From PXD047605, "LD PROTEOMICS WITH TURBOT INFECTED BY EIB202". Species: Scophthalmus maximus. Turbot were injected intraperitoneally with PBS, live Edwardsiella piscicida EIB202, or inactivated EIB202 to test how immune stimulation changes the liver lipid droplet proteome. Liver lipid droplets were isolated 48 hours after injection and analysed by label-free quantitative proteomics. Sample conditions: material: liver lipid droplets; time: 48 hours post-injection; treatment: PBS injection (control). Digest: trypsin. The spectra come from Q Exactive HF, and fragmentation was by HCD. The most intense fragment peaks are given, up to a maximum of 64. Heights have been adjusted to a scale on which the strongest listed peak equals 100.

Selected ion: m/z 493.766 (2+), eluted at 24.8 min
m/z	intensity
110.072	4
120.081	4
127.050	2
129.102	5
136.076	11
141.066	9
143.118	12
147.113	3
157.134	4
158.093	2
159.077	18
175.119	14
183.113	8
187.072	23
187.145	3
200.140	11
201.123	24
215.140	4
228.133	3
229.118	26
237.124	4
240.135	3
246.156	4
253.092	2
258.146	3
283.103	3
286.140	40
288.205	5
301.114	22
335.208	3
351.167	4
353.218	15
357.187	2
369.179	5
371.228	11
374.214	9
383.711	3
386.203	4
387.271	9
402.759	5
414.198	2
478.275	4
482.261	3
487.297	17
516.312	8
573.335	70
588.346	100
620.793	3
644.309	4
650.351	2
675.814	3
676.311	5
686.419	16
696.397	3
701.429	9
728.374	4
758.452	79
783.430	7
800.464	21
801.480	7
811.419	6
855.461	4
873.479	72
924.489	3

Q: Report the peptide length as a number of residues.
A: 9 amino acid residues.

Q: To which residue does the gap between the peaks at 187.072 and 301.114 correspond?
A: A difference of 114.042 is observed; it matches asparagine (N), residue mass 114.043.

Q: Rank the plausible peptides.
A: GENLGEVLR (prob. 99%)

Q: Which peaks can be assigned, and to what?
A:
| m/z | ion |
|---|---|
| 175.119 | y_1 |
| 288.205 | y_2 |
| 387.271 | y_3 |
| 516.312 | y_4 |
| 573.335 | y_5 |
| 686.419 | y_6 |
| 800.464 | y_7 |
| 187.072 | b_2 |
| 301.114 | b_3 |
| 414.198 | b_4 |
| 158.093 | y_1-NH3 |
| 783.430 | y_7-NH3 |
| 283.103 | b_3-H2O |
| 159.077 | a_2 |
| 386.203 | a_4 |
Likely also present: IDGITIQAR/2 at m/z 493.78, with b_2 229.118, y_2 246.156, b_3 286.140, y_3 374.214, y_4 487.297, y_5 588.346, y_6 701.429, y_7 758.452, y_8 873.479